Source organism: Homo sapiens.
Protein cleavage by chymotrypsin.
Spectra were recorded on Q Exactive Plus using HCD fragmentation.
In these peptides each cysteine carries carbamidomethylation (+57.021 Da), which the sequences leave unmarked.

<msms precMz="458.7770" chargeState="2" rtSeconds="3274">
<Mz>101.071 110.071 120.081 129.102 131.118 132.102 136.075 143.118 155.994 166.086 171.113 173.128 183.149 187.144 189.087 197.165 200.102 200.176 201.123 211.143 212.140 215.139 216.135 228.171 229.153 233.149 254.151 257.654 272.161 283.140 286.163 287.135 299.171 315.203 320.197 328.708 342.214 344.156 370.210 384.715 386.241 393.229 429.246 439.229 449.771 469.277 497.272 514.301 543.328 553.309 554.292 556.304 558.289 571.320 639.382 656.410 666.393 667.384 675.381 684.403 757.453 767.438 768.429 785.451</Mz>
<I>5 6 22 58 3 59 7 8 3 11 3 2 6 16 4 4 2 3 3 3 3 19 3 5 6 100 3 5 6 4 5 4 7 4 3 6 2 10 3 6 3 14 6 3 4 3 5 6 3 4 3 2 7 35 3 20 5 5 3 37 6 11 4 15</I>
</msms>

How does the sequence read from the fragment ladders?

Precursor: m/z 458.7770; charge: 2+; neutral mass: 915.539 Da.

We read the b series from the N-terminus, starting from a proton (1.007):
b2 228.171: +227.164 = possibly K + V
b3 315.203: +87.032 = S
b4 386.241: +71.038 = A
b5 514.301: +128.060 = Q
b6 571.320: +57.019 = G
b7 684.403: +113.083 = L/I
b8 785.451: +101.048 = T
How far from the last b ion to MH+ minus water? 113.09 = L/I

That gives [gap 227.164]SAQGLTL; these steps do not settle the rest. Read L as L or I.

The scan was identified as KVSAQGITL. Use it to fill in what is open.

227.164: KV, 227.163 by calculation
Peptide mass: 915.539 Da (calculated).

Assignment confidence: firm, 99%
What each peak is: 233.149 (y2), 132.102 (y1), 684.403 (b7), 571.320 (b6), 656.410 (a7), 215.139 (y2-H2O), 785.451 (b8), 393.229 (b8 2+), 767.438 (b8-H2O), 344.156 (int. SAQG), 143.118 (int. GI-CO), 299.171 (int. QGI), 384.715 (b8-NH3 2+), 514.301 (b5), 272.161 (int. GIT), 757.453 (a8), 286.163 (b6 2+), 666.393 (b7-H2O), 667.384 (b7-NH3), 257.654 (b5 2+), 101.071 (imm Q), 497.272 (b5-NH3), 228.171 (b2), 315.203 (b3), 287.135 (int. SAQ), 553.309 (b6-H2O), 449.771 (precursor-H2O 2+), 768.429 (b8-NH3), 171.113 (int. GI), 554.292 (b6-NH3), 200.176 (a2), 386.241 (b4), 254.151 (int. GIT-H2O), 543.328 (a6), 370.210 (int. AQGI), 211.143 (b2-NH3), 200.102 (int. AQ)